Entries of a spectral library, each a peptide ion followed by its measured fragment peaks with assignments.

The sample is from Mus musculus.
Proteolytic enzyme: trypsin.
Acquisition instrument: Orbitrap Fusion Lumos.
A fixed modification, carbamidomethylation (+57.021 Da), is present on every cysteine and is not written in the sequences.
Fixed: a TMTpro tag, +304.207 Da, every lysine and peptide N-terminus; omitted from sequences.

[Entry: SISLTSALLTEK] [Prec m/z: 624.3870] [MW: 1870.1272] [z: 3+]
      M/Z rel. int. assignment
  102.056         4 E immonium
  110.072        15
  120.081        10
  136.077         4
  153.066         9
  171.077        11
  173.130         4 internal IS-28
  187.145         5 internal LT-28
  197.129         6 internal LT-18
  199.182         5
  201.124         4 internal IS
  203.105         5
  215.140         8 internal LT
  230.172        20
  242.115         7
  266.151         6
  284.161         5
  287.681         6
  296.687         6
  305.215        16 cleaved tag
  344.224        25
  353.229         7
  380.751         5
  385.743         8
  388.290         6
  389.754         3
  392.249        15        b1
  394.748        21
  403.753        15
  429.258        58
  438.264        27
  440.283         3
  451.323        75        y1
  464.775         5
  473.782        14
  477.340         4        a2
  487.322         4     b2-18
  505.334        30        b2
  562.356         9     y2-18
  574.354        59     b3-18
  580.365        47        y2
  592.365       100        b3
  593.823         3
  657.318         4
  663.373         8
  669.425         4
  677.456         7        a4
  681.413        70        y3
  687.436         9     b4-18
  691.397         9
  705.449        58        b4
  705.599         3
  776.467        10
  788.489        16     b5-18
  794.500        23        y4
  806.495        15        b5
  857.504         8
  875.519        32     b6-18
  889.557         3
  893.534        17        b6
  936.574         4        a7
  946.556        22     b7-18
  964.567        27        b7
 1077.656         5        b8
Conf.: 0.99